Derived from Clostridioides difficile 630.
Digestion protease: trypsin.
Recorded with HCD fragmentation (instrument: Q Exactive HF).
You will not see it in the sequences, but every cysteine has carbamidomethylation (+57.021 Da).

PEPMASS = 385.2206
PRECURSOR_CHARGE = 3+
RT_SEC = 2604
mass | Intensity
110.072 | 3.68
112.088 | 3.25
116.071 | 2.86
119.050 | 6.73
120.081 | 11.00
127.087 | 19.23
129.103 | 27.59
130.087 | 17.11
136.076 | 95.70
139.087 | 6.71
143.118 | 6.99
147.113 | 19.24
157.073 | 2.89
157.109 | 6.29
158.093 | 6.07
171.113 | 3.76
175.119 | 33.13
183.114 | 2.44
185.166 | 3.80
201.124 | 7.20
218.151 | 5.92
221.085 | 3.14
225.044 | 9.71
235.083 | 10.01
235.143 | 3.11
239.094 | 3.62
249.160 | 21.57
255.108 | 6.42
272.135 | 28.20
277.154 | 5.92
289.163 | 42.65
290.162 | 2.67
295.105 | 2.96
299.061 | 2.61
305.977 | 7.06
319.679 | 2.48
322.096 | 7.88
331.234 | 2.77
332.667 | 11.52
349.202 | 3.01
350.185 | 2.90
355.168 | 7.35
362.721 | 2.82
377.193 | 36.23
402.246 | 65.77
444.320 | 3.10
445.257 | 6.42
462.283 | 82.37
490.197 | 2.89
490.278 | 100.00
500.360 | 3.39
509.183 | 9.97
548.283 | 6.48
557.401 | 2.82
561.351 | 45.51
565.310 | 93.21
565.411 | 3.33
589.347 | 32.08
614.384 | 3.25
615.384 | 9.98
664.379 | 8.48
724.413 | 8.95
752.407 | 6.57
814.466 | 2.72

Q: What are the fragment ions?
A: 112.088 [R-NH3 immonium], 136.076 [Y immonium], 143.118 [int GL-CO], 157.109 [y1-H2O], 158.093 [y1-NH3], 171.113 [int GL], 175.119 [y1], 249.160 [int YI-CO], 272.135 [y2-NH3], 277.154 [int YI], 289.163 [y2], 349.202 [a3], 377.193 [b3], 402.246 [y3], 462.283 [a4], 490.278 [b4], 548.283 [y4-NH3], 561.351 [a5], 565.310 [y4], 589.347 [b5], 664.379 [y5], 724.413 [a6], 752.407 [b6]

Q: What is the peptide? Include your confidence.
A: {"RYGLVYINR": 0.99}

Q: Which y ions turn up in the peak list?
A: y1, y2, y3, y4 and y5.

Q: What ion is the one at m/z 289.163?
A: m/z 289.163 = y2; the last 2 residues (NR), charge 1+.